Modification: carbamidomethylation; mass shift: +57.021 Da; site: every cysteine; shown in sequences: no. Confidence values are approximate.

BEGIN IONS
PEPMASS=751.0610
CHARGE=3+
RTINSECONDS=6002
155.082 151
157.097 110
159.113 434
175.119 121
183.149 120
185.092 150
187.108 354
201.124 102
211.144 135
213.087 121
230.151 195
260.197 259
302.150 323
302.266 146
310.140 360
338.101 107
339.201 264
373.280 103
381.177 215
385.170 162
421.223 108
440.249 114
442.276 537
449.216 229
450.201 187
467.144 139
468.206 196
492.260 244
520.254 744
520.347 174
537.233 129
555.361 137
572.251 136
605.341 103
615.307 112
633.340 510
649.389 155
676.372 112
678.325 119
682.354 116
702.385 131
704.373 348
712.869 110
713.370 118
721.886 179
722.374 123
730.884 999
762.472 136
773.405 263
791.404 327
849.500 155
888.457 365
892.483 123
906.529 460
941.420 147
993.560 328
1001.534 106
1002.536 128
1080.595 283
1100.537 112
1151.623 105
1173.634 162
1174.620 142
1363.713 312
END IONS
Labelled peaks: 260.197 (y2), 373.280 (y3), 520.347 (y4), 649.389 (y5), 762.472 (y6), 849.500 (y7), 906.529 (y8), 993.560 (y9), 1080.595 (y10), 1151.623 (y11), 1363.713 (y13), 682.354 (y13(2+)), 730.884 (y14(2+)), 155.082 (b2), 302.150 (b3), 449.216 (b4), 520.254 (b5), 633.340 (b6), 704.373 (b7), 791.404 (b8), 888.457 (b9), 1100.537 (b11), 721.886 (y14-H2O(2+)), 722.374 (y14-NH3(2+)), 773.405 (b8-H2O), 421.223 (a4), 492.260 (a5), 605.341 (a6), 157.097 (SP-CO internal), 185.092 (SP internal), 201.124 (SL internal), 213.087 (PD internal), 310.140 (PPD internal), 381.177 (PPDA internal), 468.206 (PPDAS internal)
Peptide: PGFFAIASPPDASSGSLEFLIK
Match confidence: confident, 99%
Competing matches: none close
Calculated monoisotopic mass: 2250.1572 Da
Precursor mass error: +1.7 ppm
Backbone bonds with an ion: 18 of 21
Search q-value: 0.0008
From protein: Oxidoreductase FAD/NAD(P)-binding domain-containing protein (Esi_0308_0003, D7FWK8)
Location: 121-142
Precursor neutral mass: 2250.161 Da
Residues whose order the peaks leave open: P1-G2, P10-D11, I21-K22

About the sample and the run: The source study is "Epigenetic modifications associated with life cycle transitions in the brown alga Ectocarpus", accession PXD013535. In terms of species, the sample is from Ectocarpus siliculosus. The study surveys histone post-translational modifications in the brown alga Ectocarpus by mass spectrometry of gel-purified histones. It combines this census with ChIP-seq and RNA-seq of sporophyte and gametophyte generations to relate histone marks to generation-biased gene expression. The deposited runs are identification runs. The sample: strain: Ec32; material: histones from isolated nuclei; extract: acid-extracted histones, SDS-PAGE gel band, protease digest. Cleavage enzyme: trypsin. Acquired on Q Exactive HF-X with HCD.